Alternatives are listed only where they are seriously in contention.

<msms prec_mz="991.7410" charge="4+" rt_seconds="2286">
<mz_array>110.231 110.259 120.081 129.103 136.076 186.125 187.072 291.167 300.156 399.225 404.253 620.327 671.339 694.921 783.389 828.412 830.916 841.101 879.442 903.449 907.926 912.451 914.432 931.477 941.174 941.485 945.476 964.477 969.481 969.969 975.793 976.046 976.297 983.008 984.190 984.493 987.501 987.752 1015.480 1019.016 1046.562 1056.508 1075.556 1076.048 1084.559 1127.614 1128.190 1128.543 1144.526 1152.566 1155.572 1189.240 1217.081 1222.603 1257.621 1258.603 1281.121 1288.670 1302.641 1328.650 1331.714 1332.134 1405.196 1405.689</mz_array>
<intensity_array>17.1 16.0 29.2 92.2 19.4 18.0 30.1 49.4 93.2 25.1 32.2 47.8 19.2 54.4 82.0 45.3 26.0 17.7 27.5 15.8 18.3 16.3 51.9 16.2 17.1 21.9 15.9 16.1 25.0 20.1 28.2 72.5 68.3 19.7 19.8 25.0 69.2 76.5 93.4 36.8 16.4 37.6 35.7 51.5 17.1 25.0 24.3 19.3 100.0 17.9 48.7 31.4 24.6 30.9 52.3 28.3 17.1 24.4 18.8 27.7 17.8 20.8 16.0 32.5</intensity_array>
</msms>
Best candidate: GEIVGKDEPMVFTKEYNVLKENDALETMYSEIGSK
Confidence: very high, 99%
Runners-up: none
Mods: none; Elemental formula: C174H275N41O60S2; Monoisotopic mass: 3962.9169 Da; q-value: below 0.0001; Protein's organism: Methanococcus maripaludis; Precursor neutral mass: 3962.935 Da; Stretches of unproven order: G1-E2, G5-E8, P9-M10, K20-N22, S30-E31, G33-K35
Identified fragments:
ion	m/z
y3	291.167
y4	404.253
y6	620.327
y7	783.389
y8	914.432
y9	1015.480
y10	1144.526
y11	1257.621
y12	1328.650
y16^2	907.926
y17^2	964.477
y20^2	1152.566
y21^2	1217.081
y22^2	1281.121
y24^2	1405.196
y31^3	1189.240
b2	187.072
b3	300.156
b4	399.225
b8	828.412
b10	1056.508
b11	1155.572
b12	1302.641
b15^2	830.916
b16^2	912.451
b17^2	969.481
b18^2	1019.016
b19^2	1075.556
b22^3	841.101
b23^3	879.442
y1-H2O	129.103
b16-H2O^2	903.449
internal-GK	186.125
immonium F	120.081
immonium Y	136.076
b19^2 13C	1076.048
y24^2 13C	1405.689

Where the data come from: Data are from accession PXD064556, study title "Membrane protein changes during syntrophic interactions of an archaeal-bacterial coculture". The study covers Nitratidesulfovibrio vulgaris str. Hildenborough and Methanococcus maripaludis S2. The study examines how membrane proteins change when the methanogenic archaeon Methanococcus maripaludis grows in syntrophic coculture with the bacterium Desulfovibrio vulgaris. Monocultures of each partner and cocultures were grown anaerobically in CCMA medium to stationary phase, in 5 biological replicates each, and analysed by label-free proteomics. Recorded for this sample: treatment: monoculture; material: whole cells; medium: CCMA medium, anaerobic, 37 °C; time: stationary phase. Peptides were produced with trypsin as the protease. For these measurements the instrument was Orbitrap Exploris 480 and fragmentation was done by HCD.